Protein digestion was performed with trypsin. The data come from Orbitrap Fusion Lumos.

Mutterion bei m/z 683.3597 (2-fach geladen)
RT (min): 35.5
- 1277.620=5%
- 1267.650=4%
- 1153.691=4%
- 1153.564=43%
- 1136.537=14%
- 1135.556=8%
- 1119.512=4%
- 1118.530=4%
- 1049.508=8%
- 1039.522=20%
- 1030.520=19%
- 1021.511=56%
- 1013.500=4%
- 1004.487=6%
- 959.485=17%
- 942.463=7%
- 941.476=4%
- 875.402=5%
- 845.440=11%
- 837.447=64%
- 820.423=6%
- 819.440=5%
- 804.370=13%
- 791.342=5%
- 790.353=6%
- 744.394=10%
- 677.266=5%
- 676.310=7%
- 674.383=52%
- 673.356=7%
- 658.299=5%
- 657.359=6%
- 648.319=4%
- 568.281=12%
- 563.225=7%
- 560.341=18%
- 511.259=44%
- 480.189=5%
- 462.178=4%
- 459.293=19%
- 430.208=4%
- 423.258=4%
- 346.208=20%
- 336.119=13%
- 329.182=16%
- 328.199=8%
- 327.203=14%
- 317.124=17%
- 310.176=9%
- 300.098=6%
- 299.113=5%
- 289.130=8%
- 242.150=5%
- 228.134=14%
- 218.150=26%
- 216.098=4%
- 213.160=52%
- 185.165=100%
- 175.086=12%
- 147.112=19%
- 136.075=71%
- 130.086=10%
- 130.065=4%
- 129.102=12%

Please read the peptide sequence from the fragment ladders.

The precursor appears at m/z 683.3597 with charge 2+; its neutral mass is 1364.705 Da.

The y-ion series, read from the C-terminus, with a start of 19.018 (water plus a proton):
y1 147.112: +128.094 = K
y2 218.150: +71.038 = A
y3 346.208: +128.058 = Q
y4 459.293: +113.085 = L/I
y5 560.341: +101.048 = T
y6 674.383: +114.042 = N
y7 837.447: +163.064 = Y
y? 1039.522: +202.075 = tentatively A + M, or D + S, order unknown
y? 1153.564: +114.042 = N
The whole peptide (MH+) lies 212.15 above the last y ion, matching tentatively L/I + V, order unknown

Series: b; read from: N-terminus; start: a proton (1.007):
b2 213.160: +212.153 = tentatively L/I + V, order unknown
b3 327.203: +114.043 = N

So far the sequence reads (212.153 Da)N(202.075 Da)YNTLQAK, with masses in place of the unread parts. Read L as L or I.

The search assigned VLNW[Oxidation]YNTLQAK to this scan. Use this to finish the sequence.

- VL: calculated 212.152, observed 212.153
- W[Oxidation]: calculated 202.074, observed 202.075
The peptide's calculated mass is 1364.709 Da.

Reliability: 90%
Matched peaks: 185.165 [a2]; 136.075 [Y immonium]; 837.447 [y7]; 1021.511 [y8-H2O]; 213.160 [b2]; 674.383 [y6]; 1153.564 [y9]; 218.150 [y2]; 1039.522 [y8]; 346.208 [y3]; 459.293 [y4]; 147.112 [y1]; 560.341 [y5]; 317.124 [int NW[Oxidation]]; 329.182 [y3-NH3]; 1136.537 [y9-NH3]; 228.134 [int LN]; 327.203 [b3]; 129.102 [y1-H2O]; 568.281 [y9-H2O^2]; 130.086 [y1-NH3]; 310.176 [b3-NH3]; 1135.556 [y9-H2O]; 289.130 [int NW[Oxidation]-CO]; 328.199 [y3-H2O]; 820.423 [y7-NH3]; 657.359 [y6-NH3]; 819.440 [y7-H2O]; 480.189 [int NW[Oxidation]Y]; 242.150 [int LQ]; 430.208 [int LNW[Oxidation]]; 216.098 [int NT]